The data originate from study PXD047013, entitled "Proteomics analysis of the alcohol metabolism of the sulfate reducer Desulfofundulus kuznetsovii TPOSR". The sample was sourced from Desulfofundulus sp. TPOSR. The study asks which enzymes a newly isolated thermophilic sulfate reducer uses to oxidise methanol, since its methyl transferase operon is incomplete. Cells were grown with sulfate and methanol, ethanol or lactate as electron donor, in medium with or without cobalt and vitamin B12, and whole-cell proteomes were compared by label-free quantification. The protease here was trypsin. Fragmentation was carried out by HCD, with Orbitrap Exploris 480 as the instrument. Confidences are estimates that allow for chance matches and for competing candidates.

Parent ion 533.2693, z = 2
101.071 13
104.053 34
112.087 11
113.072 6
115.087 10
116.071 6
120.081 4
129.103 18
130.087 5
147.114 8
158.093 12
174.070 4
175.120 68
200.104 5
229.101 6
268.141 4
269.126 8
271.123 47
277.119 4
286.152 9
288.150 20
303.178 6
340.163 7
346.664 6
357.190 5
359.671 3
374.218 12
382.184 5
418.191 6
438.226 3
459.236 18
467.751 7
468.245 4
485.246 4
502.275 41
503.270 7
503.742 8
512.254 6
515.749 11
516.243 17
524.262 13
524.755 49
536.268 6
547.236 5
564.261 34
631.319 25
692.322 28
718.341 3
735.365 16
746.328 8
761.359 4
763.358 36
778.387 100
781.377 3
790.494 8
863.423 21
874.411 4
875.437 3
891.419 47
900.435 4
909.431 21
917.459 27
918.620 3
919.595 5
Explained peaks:
778.39 y6
175.12 y1
524.76 parent-NH3 2+
891.42 b7
271.12 b2-NH3
502.28 y4
763.36 b6
104.05 M immonium
564.26 b4
692.32 b5
917.46 y7-NH3
631.32 y5
863.42 a7
288.15 b2
459.24 y7-NH3 2+
735.37 a6
524.26 parent-H2O 2+
101.07 Q immonium
374.22 y3
158.09 y1-NH3
112.09 R-NH3 immonium
286.15 y2-NH3
746.33 b6-NH3
467.75 y7 2+
536.27 a4
418.19 b3-NH3
346.66 b5 2+
303.18 y2
382.18 b6 2+
200.10 QA internal
547.24 b4-NH3
357.19 y3-NH3
761.36 y6-NH3
120.08 F immonium
485.25 y4-NH3
277.12 FE internal
Hits:
1. MRFEQAQR, 99%
Mods: none | Molecular formula: C44H72N16O13S | Calculated mass: 1064.5185 Da | Error: +5.2 ppm | Matched intensity: 80% | Cleavages seen: 7 of 7 | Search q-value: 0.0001